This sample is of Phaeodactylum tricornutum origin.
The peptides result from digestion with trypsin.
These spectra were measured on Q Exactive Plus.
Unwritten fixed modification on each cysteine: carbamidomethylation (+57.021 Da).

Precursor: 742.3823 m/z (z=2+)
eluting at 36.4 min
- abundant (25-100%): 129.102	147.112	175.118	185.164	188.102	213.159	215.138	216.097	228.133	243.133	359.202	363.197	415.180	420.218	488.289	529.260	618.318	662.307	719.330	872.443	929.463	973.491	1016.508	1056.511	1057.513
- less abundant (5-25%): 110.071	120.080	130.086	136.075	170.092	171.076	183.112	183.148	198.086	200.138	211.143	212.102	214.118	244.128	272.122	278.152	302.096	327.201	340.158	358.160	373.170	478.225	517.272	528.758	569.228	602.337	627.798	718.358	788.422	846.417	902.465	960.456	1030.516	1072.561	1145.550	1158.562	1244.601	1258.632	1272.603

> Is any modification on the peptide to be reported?
None.

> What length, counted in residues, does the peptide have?
It has 13 residues.

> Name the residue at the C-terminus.
K = lysine.

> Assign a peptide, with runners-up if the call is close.
#1 LVNTPNQDNPLMK - firm

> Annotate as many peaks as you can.
a(2)+ = 185.164 | b(2)+ = 213.159 | y(9)+ = 1056.511 | y(1)-H2O+ = 129.102 | y(1)+ = 147.112 | y(4)+ = 488.289 | b(3)+ = 327.201 | y(2)+ = 278.152 | y(1)-NH3+ = 130.086 | internal PNQDN = 569.228 | y(9)++ = 528.758 | internal PNQ = 340.158